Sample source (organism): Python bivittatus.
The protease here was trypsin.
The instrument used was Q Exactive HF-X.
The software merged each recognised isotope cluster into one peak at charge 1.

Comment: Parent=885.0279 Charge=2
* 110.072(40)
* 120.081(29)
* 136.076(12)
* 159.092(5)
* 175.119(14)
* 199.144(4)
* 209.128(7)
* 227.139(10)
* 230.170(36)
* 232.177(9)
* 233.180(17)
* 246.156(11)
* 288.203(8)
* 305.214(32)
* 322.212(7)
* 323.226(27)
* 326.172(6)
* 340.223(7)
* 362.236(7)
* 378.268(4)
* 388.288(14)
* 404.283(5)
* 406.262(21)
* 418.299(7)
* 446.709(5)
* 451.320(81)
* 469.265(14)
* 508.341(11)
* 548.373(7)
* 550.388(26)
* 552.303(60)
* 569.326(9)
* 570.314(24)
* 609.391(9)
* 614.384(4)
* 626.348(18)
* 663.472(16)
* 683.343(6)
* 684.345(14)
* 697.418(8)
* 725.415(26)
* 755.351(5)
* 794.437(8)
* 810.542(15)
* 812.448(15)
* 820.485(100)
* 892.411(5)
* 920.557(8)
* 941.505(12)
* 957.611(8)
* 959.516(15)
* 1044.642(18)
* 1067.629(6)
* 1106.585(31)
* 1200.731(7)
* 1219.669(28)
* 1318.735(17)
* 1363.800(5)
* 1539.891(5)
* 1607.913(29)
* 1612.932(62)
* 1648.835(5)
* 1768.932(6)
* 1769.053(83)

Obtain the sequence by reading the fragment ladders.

The precursor, m/z 885.0279 with charge state 2+, has neutral mass 1768.041 Da.

y series, read from the C-terminus, starting from water plus a proton (19.018):
y1 451.320: +432.302 = K(+304.21)
y2 550.388: +99.068 = V
y3 663.472: +113.084 = L/I
y4 810.542: +147.070 = F
y5 957.611: +147.069 = F
y6 1044.642: +87.031 = S
y 1200.731: +156.089 = a mass that would fit R, or G + V
y 1363.800: +163.069 = Y
Going from the last y ion to the whole peptide (MH+): 405.25 = T with the terminal +304.21

b series, reading in from the N-terminus, initial value a proton (1.007):
b1 406.262: +405.255 = T with the terminal +304.21
b2 569.326: +163.064 = Y
b3 626.348: +57.022 = G
b4 725.415: +99.067 = V
b5 812.448: +87.033 = S
b6 959.516: +147.068 = F
b7 1106.585: +147.069 = F
b8 1219.669: +113.084 = L/I
b9 1318.735: +99.066 = V
Step from the final b ion to the whole peptide (MH+ - H2O): 432.30 = K(+304.21)

The matching peptide is (+304.21)-TYGVSFFLVK(+304.21); 1768.042 Da is its calculated mass. These steps cannot tell L from I.

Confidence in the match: 99%
Assignments: y1 +K(+304.21) at 451.320, y2 +V at 550.388, y3 +L at 663.472, y4 +F at 810.542, y5 +F at 957.611, y6 +S at 1044.642, y8 +GV at 1200.731, y9 +Y at 1363.800, b1 +(+304.21)-T at 406.262, b2 +Y at 569.326, b3 +G at 626.348, b4 +V at 725.415, b5 +S at 812.448, b6 +F at 959.516, b7 +F at 1106.585, b8 +L at 1219.669, b9 +V at 1318.735, b5-H2O at 794.437, b6-H2O at 941.505, a1 at 378.268, a4 at 697.418, p at 1769.053, immonium F at 120.081, immonium Y at 136.076, whole tag at 305.214